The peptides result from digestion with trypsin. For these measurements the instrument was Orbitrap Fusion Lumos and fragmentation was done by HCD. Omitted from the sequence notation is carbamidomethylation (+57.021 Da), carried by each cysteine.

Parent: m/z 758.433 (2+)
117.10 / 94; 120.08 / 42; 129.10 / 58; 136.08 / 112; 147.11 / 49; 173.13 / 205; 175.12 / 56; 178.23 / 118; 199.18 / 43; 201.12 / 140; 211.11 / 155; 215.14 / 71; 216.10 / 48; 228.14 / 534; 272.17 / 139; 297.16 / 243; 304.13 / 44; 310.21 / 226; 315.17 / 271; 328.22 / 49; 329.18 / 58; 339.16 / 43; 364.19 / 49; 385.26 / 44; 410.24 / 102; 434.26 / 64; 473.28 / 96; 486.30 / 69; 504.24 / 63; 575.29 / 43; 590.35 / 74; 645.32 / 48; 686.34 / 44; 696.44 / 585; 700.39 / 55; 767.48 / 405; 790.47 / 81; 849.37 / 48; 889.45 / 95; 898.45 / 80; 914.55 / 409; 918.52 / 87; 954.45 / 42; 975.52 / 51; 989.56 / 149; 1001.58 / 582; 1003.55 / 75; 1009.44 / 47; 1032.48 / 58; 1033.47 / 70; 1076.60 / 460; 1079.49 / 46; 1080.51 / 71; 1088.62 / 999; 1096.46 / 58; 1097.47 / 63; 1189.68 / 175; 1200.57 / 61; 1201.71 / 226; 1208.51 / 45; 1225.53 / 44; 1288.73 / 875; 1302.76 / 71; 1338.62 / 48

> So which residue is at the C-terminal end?
R (arginine).

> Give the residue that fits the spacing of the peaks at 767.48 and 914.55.
With a residue mass of 147.07, phenylalanine (F) matches the gap of 147.07.

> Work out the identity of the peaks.
y1 +R = 175.12; y2 +P = 272.17; y3 +L = 385.26; y4 +T = 486.30; y6 +PI = 696.44; y7 +A = 767.48; y8 +F = 914.55; y9 +S = 1001.58; y10 +S = 1088.62; y11 +L = 1201.71; y12 +S = 1288.73; b2 +VQ = 228.14; b3 +S = 315.17; y13-NH3++ = 700.39; b2-NH3 = 211.11; b3-H2O = 297.16; b4-H2O = 410.24; int(SL-CO) = 173.13; int(SL) = 201.12; int(IT) = 215.14; int(QS) = 216.10; int(ITL-H2O) = 310.21; int(ITL) = 328.22; int(QSL) = 329.18; F immonium = 120.08

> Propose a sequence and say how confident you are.
VQSLSSFAPITLPR - secure